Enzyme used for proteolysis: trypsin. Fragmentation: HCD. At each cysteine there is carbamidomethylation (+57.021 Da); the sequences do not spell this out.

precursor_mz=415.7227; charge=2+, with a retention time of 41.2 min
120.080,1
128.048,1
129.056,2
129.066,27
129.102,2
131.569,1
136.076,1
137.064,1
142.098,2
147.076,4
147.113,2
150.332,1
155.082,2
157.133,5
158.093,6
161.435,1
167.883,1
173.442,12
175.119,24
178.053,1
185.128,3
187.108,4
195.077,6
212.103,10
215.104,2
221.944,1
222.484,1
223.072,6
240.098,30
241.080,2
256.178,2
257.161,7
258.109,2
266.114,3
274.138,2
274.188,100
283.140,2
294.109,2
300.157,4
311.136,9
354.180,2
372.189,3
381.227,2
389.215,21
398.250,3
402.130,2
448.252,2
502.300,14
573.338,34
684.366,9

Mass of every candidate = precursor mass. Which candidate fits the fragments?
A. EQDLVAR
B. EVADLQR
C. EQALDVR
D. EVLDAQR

EQALDVR, listed as C.

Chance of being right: 99%
Marked peaks: 274.188 -> y(2); 573.338 -> y(5); 240.098 -> b(2)-18; 175.119 -> y(1); 389.215 -> y(3); 502.300 -> y(4); 684.366 -> y(6)-17; 311.136 -> b(3)-18; 257.161 -> y(2)-17; 158.093 -> y(1)-17; 157.133 -> AL-28 internal; 187.108 -> DV-28 internal; 300.157 -> ALD internal; 185.128 -> AL internal; 372.189 -> y(3)-17; 258.109 -> b(2); 215.104 -> DV internal; 241.080 -> b(2)-17; 256.178 -> y(2)-18